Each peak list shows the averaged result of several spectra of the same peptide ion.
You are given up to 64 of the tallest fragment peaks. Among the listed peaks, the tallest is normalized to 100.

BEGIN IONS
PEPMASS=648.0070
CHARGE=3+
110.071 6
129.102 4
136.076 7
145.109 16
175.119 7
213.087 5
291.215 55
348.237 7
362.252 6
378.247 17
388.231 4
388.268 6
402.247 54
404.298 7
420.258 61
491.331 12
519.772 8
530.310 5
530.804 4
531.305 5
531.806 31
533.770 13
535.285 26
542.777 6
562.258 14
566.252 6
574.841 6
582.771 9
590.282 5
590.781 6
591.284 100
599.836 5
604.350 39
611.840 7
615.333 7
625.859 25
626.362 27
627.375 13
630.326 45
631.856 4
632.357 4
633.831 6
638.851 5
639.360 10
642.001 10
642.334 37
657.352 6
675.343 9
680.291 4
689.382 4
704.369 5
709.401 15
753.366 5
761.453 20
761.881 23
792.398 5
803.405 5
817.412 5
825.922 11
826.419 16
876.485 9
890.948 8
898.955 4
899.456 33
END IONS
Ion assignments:
145.11	cleaved tag
291.22	y1
388.23	int(K[iTRAQ4plex]D)
402.25	y2-H2O
420.26	y2
533.77	b6++
535.29	y3
566.25	b3
574.84	y7++
582.77	b7-NH3++
591.28	b7++
615.33	int(NNNK[iTRAQ4plex])
642.00	precursor-H2O+++
642.33	precursor-NH3+++
680.29	b4
704.37	b9++
753.37	b10-NH3++
761.45	y5
761.88	b10++
825.92	y11++
826.42	y11++ isotope
876.49	y6
Sequence: [iTRAQ4plex]-FC[Carbamidomethyl]NNNK[iTRAQ4plex]DLIDEK[iTRAQ4plex] (confidence 99%)
Modified residues: an iTRAQ 4-plex tag on the N-terminus, carbamidomethylation on C2, an iTRAQ 4-plex tag on K6 and an iTRAQ 4-plex tag on K12
Monoisotopic mass: 1940.9991 Da
Bonds covered: 9 of 11

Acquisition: The sample is from Plasmodium falciparum. Ion dissociation was performed by HCD.